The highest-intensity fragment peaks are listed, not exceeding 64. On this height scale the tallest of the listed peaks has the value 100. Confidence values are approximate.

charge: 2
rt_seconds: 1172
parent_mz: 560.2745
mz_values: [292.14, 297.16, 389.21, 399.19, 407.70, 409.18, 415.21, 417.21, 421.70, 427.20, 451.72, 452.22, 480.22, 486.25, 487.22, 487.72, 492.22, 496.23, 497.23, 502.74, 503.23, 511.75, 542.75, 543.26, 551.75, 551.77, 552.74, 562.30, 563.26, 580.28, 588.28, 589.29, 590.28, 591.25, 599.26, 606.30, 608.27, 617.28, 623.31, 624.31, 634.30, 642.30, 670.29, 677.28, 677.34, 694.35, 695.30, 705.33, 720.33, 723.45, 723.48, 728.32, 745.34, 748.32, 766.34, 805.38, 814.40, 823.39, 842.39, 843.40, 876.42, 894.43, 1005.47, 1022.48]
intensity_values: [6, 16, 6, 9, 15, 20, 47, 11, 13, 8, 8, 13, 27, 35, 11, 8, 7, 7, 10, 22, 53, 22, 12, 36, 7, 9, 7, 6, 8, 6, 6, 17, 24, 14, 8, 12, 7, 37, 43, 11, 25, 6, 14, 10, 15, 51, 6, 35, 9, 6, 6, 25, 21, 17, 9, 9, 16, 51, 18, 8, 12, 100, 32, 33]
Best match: PQAEAHAHMK
Est. probability: 99%
Other contenders: n/a
PTMs: none | Matched intensity: 59% | Cleavages seen: 9 of 9 | Measured neutral mass: 1118.534 Da | Order taken from the database: none
Labelled peaks: 297.16 -> b3+ | 409.18 -> int AEAH | 415.21 -> y3+ | 421.70 -> b8++ | 486.25 -> y4+ | 487.22 -> b9++ | 497.23 -> b5+ | 502.74 -> y9-H2O++ | 503.23 -> y9-NH3++ | 511.75 -> y9++ | 606.30 -> a6+ | 623.31 -> y5+ | 634.30 -> b6+ | 677.34 -> a7+ | 694.35 -> y6+ | 705.33 -> b7+ | 805.38 -> y7-H2O+ | 814.40 -> a8+ | 823.39 -> y7+ | 842.39 -> b8+ | 876.42 -> y8-H2O+ | 894.43 -> y8+ | 1005.47 -> y9-NH3+ | 1022.48 -> y9+

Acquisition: Species sampled: Adineta vaga. The sample: material: whole animal soluble protein extract. Digested with trypsin. Instrument: timsTOF Pro.